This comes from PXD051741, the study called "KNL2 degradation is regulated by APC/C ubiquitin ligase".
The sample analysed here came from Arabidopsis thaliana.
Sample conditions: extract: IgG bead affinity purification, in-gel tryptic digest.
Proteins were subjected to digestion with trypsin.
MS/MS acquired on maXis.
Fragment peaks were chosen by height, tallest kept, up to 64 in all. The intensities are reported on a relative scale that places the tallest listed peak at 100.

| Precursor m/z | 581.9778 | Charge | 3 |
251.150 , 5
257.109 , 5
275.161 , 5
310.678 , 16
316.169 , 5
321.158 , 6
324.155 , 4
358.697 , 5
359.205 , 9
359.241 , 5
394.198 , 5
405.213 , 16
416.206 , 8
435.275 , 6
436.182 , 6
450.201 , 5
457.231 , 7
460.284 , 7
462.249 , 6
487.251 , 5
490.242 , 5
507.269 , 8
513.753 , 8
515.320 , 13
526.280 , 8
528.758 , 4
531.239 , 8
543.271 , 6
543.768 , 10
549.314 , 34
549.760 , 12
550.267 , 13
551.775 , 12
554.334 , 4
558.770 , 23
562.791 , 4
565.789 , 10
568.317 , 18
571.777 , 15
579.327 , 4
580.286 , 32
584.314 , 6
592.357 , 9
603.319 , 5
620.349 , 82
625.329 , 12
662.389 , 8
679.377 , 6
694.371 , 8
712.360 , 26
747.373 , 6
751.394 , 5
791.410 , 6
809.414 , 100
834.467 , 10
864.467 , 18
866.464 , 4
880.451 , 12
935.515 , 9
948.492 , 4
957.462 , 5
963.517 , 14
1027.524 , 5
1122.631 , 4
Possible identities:
1. HILANAPFAPSSVTYR (99%)
Formula: C80H122N22O22; Precursor mass error: +0.7 ppm; Explained intensity: 51%; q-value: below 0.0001; Measured neutral mass: 1742.912 Da; Order taken from the database: H1-I2, L3-A4, S12-R16
Explained peaks: 251.150 b2; 275.161 b5^2+; 310.678 b6^2+; 321.158 y2-17; 359.205 b7^2+; 405.213 y7^2+; 435.275 b4; 549.314 b5; 562.791 y10^2+; 592.357 a6; 603.319 b6-17; 620.349 b6; 625.329 y5; 712.360 y6; 791.410 y7-18; 809.414 y7; 864.467 b8; 880.451 y8; 935.515 b9; 1027.524 y9